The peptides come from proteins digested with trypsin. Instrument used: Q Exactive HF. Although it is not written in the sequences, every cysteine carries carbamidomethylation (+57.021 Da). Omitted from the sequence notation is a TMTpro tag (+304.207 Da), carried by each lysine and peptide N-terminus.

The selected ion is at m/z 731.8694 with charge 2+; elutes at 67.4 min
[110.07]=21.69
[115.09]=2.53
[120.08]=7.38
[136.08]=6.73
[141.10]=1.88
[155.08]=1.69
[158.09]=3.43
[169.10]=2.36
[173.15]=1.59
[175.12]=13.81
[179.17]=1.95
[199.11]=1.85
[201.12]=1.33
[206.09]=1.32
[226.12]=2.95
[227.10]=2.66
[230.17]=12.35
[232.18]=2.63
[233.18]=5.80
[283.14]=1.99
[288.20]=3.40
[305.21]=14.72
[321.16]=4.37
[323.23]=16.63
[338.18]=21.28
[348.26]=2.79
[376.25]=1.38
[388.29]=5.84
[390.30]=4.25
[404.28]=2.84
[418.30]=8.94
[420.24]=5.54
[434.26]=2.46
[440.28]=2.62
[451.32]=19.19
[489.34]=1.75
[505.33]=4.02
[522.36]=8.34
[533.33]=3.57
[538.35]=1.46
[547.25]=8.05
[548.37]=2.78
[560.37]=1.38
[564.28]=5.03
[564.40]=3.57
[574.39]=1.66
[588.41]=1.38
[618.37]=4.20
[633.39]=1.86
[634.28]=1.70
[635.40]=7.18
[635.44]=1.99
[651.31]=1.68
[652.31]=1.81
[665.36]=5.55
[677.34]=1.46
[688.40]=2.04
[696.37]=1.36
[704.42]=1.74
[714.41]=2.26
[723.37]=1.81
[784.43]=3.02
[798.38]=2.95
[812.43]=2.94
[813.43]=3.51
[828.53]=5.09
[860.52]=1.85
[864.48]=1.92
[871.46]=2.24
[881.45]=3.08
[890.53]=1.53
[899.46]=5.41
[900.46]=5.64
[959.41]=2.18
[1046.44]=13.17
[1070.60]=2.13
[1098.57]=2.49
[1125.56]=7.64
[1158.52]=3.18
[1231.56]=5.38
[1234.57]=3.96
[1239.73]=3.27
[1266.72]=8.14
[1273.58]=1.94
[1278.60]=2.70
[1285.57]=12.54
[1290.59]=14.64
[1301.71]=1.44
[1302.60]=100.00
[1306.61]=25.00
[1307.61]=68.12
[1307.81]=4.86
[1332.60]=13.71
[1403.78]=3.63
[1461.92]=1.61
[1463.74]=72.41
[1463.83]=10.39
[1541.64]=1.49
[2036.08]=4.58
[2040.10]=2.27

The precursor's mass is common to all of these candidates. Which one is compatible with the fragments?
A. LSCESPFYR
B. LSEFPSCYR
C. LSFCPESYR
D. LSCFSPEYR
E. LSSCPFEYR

D, LSCFSPEYR. Matched b and y fragment ions: 8 for A, 5 for B, 7 for C, 11 for D and 5 for E.

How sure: 0.99
Peaks accounted for: 120.08 is imm. F, 136.08 is imm. Y, 158.09 is y1-NH3, 175.12 is y1, 305.21 is whole tag, 321.16 is y2-NH3, 338.18 is y2, 390.30 is a1, 418.30 is b1, 505.33 is b2, 547.25 is y4-NH3, 564.28 is y4, 634.28 is y5-NH3, 651.31 is y5, 665.36 is b3, 784.43 is a4, 798.38 is y6, 812.43 is b4, 871.46 is a5, 881.45 is b5-H2O, 899.46 is b5, 900.46 is b5 iso1, 1125.56 is b7